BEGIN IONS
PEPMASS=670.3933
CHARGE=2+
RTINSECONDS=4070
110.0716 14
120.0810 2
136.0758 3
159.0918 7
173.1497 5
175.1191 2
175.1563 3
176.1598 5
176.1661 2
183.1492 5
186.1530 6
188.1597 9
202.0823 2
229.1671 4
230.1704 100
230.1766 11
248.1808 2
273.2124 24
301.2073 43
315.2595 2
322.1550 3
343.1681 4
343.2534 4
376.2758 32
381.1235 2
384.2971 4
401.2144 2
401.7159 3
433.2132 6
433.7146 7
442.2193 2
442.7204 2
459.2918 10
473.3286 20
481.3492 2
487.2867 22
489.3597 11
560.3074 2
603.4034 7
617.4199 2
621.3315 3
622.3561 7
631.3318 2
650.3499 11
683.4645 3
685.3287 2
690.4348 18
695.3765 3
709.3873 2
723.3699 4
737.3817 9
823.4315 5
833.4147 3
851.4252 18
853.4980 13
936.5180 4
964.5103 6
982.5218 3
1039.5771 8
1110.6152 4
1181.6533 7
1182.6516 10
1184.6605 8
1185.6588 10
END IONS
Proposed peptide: [TMT6plex]-AWYSNIK[TMT6plex]
ID confidence: 99%
Also possible: -
Modifications: a TMT 6/10/11-plex tag on the N-terminus and a TMT 6/10/11-plex tag on K7; Precursor error: +1.4 ppm; Protein: TBC1 domain family member 5 (TBC1D5, Q92609); Protein positions: 114-120; Neutral mass: 1338.772 Da; Residues whose order the peaks leave open: none
Peak labels:
- 376.2758: y1
- 489.3597: y2
- 603.4034: y3
- 690.4348: y4
- 853.4980: y5
- 1039.5771: y6
- 301.2073: b1
- 487.2867: b2
- 650.3499: b3
- 737.3817: b4
- 851.4252: b5
- 964.5103: b6
- 833.4147: b5-H2O
- 273.2124: a1
- 459.2918: a2
- 622.3561: a3
- 709.3873: a4
- 823.4315: a5
- 936.5180: a6
- 202.0823: internal-SN
- 136.0758: imm Y
- 159.0918: imm W
- 230.1704: tag ion

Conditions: The origin of the sample is Homo sapiens. Experimental condition: run type: fraction series; material: cells; fraction: 7. Protease for the digest: trypsin. Note that the data were acquired on Q Exactive HF with HCD fragmentation.